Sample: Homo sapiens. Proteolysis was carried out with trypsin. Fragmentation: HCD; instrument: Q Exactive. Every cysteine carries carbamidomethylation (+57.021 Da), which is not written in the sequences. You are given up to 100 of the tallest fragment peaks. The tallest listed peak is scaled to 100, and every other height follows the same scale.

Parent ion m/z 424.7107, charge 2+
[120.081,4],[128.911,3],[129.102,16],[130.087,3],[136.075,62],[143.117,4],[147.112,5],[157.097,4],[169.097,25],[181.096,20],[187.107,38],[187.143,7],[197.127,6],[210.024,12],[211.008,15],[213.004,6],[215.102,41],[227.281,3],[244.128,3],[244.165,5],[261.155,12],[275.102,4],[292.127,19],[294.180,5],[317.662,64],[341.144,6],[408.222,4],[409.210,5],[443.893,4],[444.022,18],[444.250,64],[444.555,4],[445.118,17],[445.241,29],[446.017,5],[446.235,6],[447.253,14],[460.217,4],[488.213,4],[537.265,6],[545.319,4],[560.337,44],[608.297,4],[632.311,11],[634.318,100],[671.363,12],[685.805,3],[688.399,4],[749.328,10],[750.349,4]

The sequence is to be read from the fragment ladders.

Precursor m/z 424.7107 at 2+ works out to 847.407 Da neutral mass.

Stepping through the y ions from the C-terminus, beginning from water plus a proton (19.018):
y1 147.112: +128.094 = K
y2 294.180: +147.068 = F
y3 408.222: +114.042 = N
y4 537.265: +129.043 = E
y5 634.318: +97.053 = P
Mass difference, last y ion to MH+: 214.10 = a gap (could be D + V, in either order)

That gives <214.10>PENFK; these steps do not settle the rest.

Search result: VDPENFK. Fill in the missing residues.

VD accounts for the 214.10 gap (calc. 214.095).
The peptide's calculated mass is 847.408 Da.

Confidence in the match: high, 99%
Fragment matches: F immonium at 120.081; y1-H2O at 129.102; y1-NH3 at 130.087; y1 at 147.112; a2 at 187.107; b2 at 215.102; y2 at 294.180; y5^2 at 317.662; internal PEN at 341.144; y3 at 408.222; internal PENF at 488.213; y4 at 537.265; y5 at 634.318